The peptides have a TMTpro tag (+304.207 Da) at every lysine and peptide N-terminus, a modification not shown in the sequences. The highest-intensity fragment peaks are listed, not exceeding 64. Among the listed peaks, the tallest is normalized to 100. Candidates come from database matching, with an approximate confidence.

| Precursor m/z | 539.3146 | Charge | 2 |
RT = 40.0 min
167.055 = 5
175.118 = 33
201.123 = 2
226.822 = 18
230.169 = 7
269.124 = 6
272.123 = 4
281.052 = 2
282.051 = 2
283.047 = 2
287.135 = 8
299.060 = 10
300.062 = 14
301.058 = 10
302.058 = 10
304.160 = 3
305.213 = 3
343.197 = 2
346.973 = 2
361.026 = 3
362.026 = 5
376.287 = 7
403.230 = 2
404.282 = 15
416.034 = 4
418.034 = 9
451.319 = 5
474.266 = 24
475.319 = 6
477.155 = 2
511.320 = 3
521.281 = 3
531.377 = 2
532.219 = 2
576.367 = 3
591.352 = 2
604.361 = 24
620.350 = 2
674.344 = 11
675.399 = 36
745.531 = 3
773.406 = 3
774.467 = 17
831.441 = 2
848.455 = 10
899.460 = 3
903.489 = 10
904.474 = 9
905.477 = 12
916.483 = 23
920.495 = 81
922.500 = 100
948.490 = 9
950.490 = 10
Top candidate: VAEAVER
Confidence: secure
Modifications: only the fixed ones | Molecular formula: C40[13C]7H81N11[15N]2O15 | Mass error: -0.4 ppm | Backbone bonds with an ion: 6 of 6 | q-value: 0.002 | Precursor neutral mass: 1076.615 Da | Residues whose order the peaks leave open: none
Peak labels:
175.118 y_1
304.160 y_2
403.230 y_3
474.266 y_4
674.344 y_6
404.282 b_1
475.319 b_2
604.361 b_3
675.399 b_4
774.467 b_5
287.135 y_2-17
376.287 a_1
576.367 a_3
272.123 internal AEA
305.213 intact tag

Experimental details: Proteolysis: trypsin. Measurements were performed with Orbitrap Fusion Lumos as the instrument.